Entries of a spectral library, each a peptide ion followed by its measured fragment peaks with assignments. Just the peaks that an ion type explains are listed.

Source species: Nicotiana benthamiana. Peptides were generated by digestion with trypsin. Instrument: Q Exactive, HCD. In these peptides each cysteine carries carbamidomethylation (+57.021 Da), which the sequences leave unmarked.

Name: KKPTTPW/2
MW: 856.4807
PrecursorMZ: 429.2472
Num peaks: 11
159.092 9 W immonium
205.098 14 y1
257.197 10 b2
302.150 100 y2
318.197 6 b6-H2O^2+
327.202 6 b6^2+
403.199 6 y3
420.738 7 parent-NH3^2+
538.339 9 b5-H2O
556.346 23 b5
729.394 7 y6
Probability correct: 95%

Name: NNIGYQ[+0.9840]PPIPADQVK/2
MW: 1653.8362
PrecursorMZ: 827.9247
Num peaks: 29
201.098 4 a2
212.065 12 b2-NH3
228.134 5 int. NI
229.092 65 b2
308.195 4 int. PPI
314.181 5 a3
325.150 8 b3-NH3
342.175 21 b3
382.170 8 b4-NH3
399.198 11 b4
412.179 5 int. PADQ
482.776 6 y9^2+
511.251 4 int. PADQV
534.265 4 a5
545.230 4 b5-NH3
562.260 4 b5
591.312 10 int. PPIPAD
657.355 44 y6
673.291 5 b6-H2O
674.280 9 b6-NH3
691.309 4 b6
819.416 5 parent-NH3^2+
867.492 8 y8
964.543 100 y9
1075.583 12 y10-H2O
1076.566 9 y10-NH3
1093.588 9 y10
1256.648 4 y11
1313.671 30 y12
Probability correct: 99%